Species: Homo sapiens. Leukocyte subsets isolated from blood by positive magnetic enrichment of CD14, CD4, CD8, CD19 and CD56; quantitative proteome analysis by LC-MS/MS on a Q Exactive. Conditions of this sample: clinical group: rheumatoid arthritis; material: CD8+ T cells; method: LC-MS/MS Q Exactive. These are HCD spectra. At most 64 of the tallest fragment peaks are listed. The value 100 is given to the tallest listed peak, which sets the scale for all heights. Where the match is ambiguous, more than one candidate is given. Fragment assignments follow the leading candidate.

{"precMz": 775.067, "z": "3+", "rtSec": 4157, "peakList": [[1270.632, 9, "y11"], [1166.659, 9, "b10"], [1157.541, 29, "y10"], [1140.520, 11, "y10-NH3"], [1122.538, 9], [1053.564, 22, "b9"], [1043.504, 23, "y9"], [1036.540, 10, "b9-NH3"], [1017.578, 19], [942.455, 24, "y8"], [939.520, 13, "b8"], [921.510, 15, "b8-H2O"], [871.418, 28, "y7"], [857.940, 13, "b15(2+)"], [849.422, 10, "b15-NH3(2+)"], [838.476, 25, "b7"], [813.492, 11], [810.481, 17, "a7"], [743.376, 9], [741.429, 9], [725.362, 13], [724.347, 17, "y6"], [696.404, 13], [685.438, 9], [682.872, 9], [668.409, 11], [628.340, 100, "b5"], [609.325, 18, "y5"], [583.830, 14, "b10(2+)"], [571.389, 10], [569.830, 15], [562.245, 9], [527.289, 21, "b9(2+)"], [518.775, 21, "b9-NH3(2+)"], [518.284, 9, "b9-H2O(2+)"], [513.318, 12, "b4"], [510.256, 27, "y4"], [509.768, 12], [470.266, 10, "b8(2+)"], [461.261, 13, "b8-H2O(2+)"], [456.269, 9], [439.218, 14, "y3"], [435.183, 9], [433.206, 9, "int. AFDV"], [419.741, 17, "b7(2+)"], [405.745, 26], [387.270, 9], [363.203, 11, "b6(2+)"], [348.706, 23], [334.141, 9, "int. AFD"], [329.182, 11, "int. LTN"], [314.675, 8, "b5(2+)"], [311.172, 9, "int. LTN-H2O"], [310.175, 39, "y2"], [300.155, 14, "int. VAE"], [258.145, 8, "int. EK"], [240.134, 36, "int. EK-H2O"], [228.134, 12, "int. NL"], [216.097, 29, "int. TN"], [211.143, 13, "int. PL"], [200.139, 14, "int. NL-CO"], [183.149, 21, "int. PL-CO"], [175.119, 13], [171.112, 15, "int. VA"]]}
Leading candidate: LRKDDPLTNLNTAFDVAEKY 0.99
Modifications: none
Molecular formula: C103H163N27O34
Theoretical neutral mass: 2322.1856 Da
Bonds covered: 15 of 19
From protein: Alpha-actinin-1 (ACTN1, P12814)
Protein positions: 196-215
Species: Homo sapiens
Precursor neutral mass: 2322.179 Da